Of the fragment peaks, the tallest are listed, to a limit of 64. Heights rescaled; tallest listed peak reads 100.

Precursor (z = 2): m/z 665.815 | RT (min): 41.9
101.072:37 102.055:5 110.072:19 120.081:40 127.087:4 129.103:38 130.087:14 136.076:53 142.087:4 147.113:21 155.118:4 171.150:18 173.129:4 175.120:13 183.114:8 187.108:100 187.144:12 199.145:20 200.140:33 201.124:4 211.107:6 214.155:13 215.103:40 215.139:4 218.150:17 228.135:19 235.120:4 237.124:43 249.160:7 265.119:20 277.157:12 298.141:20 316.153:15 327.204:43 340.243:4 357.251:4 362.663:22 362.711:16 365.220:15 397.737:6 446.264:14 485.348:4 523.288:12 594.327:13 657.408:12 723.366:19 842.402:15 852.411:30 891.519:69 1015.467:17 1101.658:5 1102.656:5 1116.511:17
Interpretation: DVTYEEASAFAK
Certainty: 99%
Next best: n/a
PTMs: none | Theoretical neutral mass: 1329.6089 Da | Share of listed intensity explained: 58% | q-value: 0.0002
Assigned peaks:
147.113  y1
218.150  y2
365.220  y3
523.288  y5
594.327  y6
723.366  y7
852.411  y8
1015.467  y9
1116.511  y10
215.103  b2
316.153  b3
129.103  y1-18
130.087  y1-17
200.140  y2-18
201.124  y2-17
298.141  b3-18
187.108  a2
237.124  internal TY-28
265.119  internal TY
102.055  Imm-E
120.081  Imm-F
136.076  Imm-Y

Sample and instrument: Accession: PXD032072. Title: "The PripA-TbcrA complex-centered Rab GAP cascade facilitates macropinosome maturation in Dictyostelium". The sample was obtained from Dictyostelium discoideum. The digesting enzyme was trypsin. Instrument and fragmentation method: Q Exactive, HCD.